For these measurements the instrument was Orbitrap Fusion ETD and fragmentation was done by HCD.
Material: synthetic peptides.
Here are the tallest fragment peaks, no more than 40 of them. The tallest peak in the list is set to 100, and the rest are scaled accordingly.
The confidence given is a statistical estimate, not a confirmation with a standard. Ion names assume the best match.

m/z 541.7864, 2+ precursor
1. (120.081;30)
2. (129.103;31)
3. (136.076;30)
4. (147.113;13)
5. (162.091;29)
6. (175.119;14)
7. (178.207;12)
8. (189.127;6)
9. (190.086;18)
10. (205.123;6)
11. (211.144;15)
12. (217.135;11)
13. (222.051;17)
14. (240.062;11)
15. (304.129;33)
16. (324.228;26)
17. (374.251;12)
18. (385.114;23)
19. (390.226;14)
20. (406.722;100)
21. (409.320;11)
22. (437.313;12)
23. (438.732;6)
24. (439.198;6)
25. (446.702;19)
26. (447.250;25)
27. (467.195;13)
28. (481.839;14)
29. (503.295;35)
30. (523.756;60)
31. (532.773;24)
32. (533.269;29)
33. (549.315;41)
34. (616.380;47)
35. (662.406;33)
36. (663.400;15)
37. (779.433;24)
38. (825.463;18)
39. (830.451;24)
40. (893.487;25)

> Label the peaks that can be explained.
y1 = 175.119; y3 = 374.251; y4 = 503.295; y5 = 616.380; y6 = 779.433; y6(2+) = 390.226; y7 = 893.487; y7(2+) = 447.250; b1 = 190.086; b2 = 304.129; b3 = 467.195; y7-NH3(2+) = 438.732; a1 = 162.091; a3 = 439.198; parent-H2O(2+) = 532.773; parent-NH3(2+) = 533.269; imm F = 120.081; imm Y = 136.076

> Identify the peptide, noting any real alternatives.
(+42.01)-FNYLEKAR (highly likely)

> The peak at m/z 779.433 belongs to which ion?
Peak m/z 779.433 -> y6: the last 6 residues (YLEKAR), charge 1+.

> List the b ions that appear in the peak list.
b1, b2 and b3.

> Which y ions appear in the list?
y1, y3, y4, y5, y6 and y7.